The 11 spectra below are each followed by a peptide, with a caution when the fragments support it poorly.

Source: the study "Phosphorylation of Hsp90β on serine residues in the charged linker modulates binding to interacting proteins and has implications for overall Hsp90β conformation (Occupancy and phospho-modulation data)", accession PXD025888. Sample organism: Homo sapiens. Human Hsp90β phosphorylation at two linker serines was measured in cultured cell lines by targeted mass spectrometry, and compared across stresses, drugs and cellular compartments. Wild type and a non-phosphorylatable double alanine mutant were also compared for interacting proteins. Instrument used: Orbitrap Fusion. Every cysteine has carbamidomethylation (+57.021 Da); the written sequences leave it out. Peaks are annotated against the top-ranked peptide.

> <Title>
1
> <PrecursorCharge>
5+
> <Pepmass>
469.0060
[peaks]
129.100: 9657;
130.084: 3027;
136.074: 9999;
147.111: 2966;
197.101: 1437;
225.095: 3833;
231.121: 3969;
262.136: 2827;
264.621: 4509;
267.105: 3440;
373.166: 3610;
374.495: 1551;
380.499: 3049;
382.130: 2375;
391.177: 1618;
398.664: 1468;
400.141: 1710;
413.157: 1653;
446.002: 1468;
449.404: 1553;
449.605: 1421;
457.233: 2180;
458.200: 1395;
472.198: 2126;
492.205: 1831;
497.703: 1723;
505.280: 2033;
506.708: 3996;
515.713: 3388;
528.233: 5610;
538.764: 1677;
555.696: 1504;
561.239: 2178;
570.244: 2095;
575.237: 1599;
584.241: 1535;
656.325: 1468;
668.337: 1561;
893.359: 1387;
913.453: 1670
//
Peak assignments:
136.07	immonium Y
129.10	y1-18
528.23	y4
264.62	y4^2+
225.10	b2
373.17	y3-18
267.11	internal HE
515.71	b10-98^2+
130.08	y1-17
147.11	y1
262.14	y2
382.13	internal HED
457.23	y8^2+
472.20	b9-98^2+
538.76	y9^2+
913.45	y8
391.18	y3
449.40	prec-98^5+
584.24	b11-98^2+
555.70	b10-18^2+
398.66	b8-98^2+
656.33	y5
197.10	a2
449.61	prec-98^5+ isotope
Rank 1: HSGSDRSS[+79.9663]FSHYSGLKHEDK 0.35 / HSGSDRS[+79.9663]SFSHYSGLKHEDK 0.30 / HSGS[+79.9663]DRSSFSHYSGLKHEDK 0.30
Too few site-determining ions to place the modification firmly.

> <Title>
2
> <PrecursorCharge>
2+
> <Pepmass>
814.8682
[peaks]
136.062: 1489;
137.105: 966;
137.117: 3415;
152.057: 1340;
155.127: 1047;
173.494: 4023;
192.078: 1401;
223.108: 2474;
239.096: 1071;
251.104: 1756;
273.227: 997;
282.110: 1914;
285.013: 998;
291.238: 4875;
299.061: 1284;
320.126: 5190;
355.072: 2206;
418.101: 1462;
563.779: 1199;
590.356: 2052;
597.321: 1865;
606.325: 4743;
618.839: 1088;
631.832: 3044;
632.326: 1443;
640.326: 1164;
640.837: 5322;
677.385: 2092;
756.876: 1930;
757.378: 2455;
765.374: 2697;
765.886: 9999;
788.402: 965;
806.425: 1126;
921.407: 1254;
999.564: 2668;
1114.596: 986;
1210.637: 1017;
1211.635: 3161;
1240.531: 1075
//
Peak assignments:
765.89	prec-98^2+
640.84	y12-98^2+
320.13	b3-98
291.24	y2
606.33	y11^2+
137.12	y1-18
1211.64	y11
999.56	y9
223.11	a2
677.39	y6
590.36	y5
597.32	y11-18^2+
251.10	b2
418.10	b3
806.43	y7
1240.53	b12-98
155.13	y1
273.23	y2-18
1114.60	y10
788.40	y7-18
Rank 1: SYS[+79.9663]PDGK[+8.0142]ESPSDK[+8.0142]K[+8.0142] 0.99
Matched intensity: 63% | Order not shown by the fragments: S1-Y2, G6-K7, P10-D12

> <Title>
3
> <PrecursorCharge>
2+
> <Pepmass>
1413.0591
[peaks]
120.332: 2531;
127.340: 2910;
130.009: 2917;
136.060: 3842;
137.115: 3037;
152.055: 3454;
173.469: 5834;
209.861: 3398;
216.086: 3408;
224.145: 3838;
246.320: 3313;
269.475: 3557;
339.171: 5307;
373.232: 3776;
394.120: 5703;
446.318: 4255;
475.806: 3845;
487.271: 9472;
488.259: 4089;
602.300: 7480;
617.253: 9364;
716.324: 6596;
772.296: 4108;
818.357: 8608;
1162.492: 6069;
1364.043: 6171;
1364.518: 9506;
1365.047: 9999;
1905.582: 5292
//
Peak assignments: none made
Rank 1: unidentified

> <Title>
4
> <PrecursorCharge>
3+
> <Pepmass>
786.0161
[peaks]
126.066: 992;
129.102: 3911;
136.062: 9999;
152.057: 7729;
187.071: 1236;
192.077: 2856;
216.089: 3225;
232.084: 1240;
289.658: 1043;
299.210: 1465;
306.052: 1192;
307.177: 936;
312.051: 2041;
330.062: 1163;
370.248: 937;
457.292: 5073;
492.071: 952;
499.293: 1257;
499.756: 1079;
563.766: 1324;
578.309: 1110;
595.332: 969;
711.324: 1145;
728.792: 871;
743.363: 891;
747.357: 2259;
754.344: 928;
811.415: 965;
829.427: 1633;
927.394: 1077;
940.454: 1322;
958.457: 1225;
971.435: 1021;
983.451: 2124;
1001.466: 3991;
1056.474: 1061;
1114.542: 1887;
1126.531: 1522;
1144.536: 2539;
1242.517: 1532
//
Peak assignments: none made
Rank 1: none found

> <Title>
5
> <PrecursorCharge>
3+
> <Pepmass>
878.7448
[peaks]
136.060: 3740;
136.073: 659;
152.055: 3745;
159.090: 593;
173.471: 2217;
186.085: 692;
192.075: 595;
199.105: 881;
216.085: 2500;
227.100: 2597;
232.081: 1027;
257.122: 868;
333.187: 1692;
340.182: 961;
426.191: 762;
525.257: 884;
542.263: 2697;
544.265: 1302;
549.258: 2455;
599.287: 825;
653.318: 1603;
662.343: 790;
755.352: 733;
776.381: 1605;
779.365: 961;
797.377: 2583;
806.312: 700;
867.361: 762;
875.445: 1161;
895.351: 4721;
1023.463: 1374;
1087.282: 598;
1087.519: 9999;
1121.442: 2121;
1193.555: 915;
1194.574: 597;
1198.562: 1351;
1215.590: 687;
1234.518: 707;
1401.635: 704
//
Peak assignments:
1087.52	y9
895.35	b8
542.26	b5-98
227.10	internal PE
797.38	b8-98
549.26	y4
1121.44	b10
333.19	y2
776.38	y6
653.32	internal PELGQQ
1023.46	b10-98
1198.56	y10-17
544.27	y9^2+
875.45	y7
340.18	internal PEL
525.26	internal PELGQ
199.11	internal PE-28
257.12	internal QQ
599.29	y10-18^2+
662.34	y5
426.19	internal PDVN
867.36	a8
1234.52	b11
806.31	b7-18
186.09	internal GQ
1215.59	y10
159.09	immonium W
Rank 1: RQSST[+79.9663]PSAPELGQQPDVNISEWK 0.45 / RQSS[+79.9663]TPSAPELGQQPDVNISEWK 0.30 / RQS[+79.9663]STPSAPELGQQPDVNISEWK 0.20
Too few site-determining ions to place the modification firmly.

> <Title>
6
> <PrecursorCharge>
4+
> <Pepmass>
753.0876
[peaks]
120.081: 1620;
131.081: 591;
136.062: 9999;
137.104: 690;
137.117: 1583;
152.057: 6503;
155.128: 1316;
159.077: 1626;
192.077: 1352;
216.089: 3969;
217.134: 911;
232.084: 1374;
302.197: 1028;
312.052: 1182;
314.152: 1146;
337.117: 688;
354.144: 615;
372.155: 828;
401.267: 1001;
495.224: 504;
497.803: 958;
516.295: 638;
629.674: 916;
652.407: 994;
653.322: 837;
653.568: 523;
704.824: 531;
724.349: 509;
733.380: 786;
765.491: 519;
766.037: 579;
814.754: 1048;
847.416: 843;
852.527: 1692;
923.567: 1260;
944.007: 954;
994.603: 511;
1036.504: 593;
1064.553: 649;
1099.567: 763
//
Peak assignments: none made
Rank 1: unidentified

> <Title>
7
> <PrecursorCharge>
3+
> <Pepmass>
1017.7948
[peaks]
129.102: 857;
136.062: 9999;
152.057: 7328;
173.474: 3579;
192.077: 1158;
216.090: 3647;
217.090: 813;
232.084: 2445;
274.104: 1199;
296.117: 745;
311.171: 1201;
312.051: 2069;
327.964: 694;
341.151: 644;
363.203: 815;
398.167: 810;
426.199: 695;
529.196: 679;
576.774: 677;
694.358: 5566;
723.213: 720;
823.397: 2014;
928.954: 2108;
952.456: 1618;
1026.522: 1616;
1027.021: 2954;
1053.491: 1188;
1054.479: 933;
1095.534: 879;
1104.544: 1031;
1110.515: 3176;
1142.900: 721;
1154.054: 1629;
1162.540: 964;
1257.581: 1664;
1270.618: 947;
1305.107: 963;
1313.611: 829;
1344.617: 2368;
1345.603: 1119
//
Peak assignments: none made
Rank 1: unassigned

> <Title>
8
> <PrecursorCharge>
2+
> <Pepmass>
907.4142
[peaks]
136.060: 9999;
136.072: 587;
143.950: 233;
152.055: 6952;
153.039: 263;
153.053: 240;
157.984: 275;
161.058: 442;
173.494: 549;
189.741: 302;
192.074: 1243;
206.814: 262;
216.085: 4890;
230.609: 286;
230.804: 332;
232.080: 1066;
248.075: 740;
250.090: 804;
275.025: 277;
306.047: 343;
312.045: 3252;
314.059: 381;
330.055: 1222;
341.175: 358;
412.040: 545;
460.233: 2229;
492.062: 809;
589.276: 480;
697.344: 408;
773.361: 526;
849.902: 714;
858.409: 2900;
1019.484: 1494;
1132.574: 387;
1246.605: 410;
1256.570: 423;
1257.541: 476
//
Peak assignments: none made
Rank 1: unassigned

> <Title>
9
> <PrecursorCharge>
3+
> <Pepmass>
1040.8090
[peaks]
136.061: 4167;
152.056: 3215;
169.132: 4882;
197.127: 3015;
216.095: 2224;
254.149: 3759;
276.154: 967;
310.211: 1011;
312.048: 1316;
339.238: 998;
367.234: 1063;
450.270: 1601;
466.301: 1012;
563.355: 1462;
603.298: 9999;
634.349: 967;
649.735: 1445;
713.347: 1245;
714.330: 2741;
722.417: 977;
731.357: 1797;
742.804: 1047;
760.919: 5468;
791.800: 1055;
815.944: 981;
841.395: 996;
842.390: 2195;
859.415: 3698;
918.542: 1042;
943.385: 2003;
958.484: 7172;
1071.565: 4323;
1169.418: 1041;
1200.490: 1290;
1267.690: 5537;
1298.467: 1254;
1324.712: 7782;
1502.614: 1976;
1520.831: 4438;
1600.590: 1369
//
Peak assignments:
603.30	y5
1324.71	y12
958.48	y8
1267.69	y11
760.92	y14^2+
169.13	internal PV-28
1520.83	y14
1071.57	y9
254.15	internal PVG
859.42	y7
197.13	internal PV
216.10	b2
842.39	y7-17
943.39	b9-98
1502.61	b14-98
731.36	y6
450.27	internal PVGPV
563.36	internal PVGPVI
649.74	b11^2+
1600.59	b14
1200.49	b11-98
1298.47	b11
713.35	y6-18
367.23	internal GPVI
1169.42	b10
310.21	internal PVI
815.94	y15-18^2+
276.15	y2
634.35	y11^2+
Rank 1: SQS[+79.9663]SERGNDQESSQPVGPVIVQQPTEEK 0.50 / SQSS[+79.9663]ERGNDQESSQPVGPVIVQQPTEEK 0.45
Too few site-determining ions to place the modification firmly.

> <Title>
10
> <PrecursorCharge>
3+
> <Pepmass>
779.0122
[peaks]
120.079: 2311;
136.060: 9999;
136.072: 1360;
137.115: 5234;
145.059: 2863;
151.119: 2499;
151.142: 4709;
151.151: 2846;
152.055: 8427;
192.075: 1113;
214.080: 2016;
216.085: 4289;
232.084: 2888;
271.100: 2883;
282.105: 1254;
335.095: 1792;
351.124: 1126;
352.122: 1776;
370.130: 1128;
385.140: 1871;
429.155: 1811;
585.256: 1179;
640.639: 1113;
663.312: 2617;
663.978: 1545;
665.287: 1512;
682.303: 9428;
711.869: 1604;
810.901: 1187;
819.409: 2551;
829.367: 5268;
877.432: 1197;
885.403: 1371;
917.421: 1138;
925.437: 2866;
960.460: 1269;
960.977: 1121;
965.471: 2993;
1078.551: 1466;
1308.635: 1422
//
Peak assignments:
682.30	y6
829.37	y7
965.47	y8
232.08	b3
271.10	y2
925.44	y16^2+
145.06	b2
819.41	y14^2+
120.08	immonium F
214.08	b3-18
385.14	y3
429.16	internal PDSE
665.29	y6-17
1078.55	y9
1308.64	y11
810.90	y14-17^2+
585.26	y5
Rank 1: SGSSS[+79.9663]PDSEITELK[+8.0142]FPSINHD 0.70 / SGS[+79.9663]SSPDSEITELK[+8.0142]FPSINHD 0.15 / SGSS[+79.9663]SPDSEITELK[+8.0142]FPSINHD 0.10
Too few site-determining ions to place the modification firmly.

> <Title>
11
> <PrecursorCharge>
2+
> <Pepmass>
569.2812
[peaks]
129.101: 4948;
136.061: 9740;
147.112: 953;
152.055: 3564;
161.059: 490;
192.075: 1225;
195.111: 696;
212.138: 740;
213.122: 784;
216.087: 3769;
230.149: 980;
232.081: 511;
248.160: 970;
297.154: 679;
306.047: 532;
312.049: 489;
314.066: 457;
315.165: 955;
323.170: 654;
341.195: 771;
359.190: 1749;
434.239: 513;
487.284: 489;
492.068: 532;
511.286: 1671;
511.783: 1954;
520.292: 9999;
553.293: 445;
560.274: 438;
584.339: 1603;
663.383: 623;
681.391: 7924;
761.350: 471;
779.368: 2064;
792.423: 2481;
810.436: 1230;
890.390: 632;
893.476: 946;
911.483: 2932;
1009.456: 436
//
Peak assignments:
520.29	prec-98^2+
681.39	y7-98
129.10	y1-18
911.48	y9-98
792.42	b8-98
779.37	y7
359.19	b3
584.34	y6-98
810.44	y8-98
230.15	b2
248.16	y2
147.11	y1
893.48	b9-98
213.12	b2-17
341.20	y7-98^2+
212.14	b2-18
195.11	internal PP
890.39	b8
487.28	y5-98
761.35	y7-18
553.29	b5
560.27	prec-18^2+
1009.46	y9
Rank 1: KTEPPGS[+79.9663]ITK 0.90 / KTEPPGSIT[+79.9663]K 0.05
Too few site-determining ions to place the modification firmly.
Matched intensity: 61% | Order not shown by the fragments: G6-I8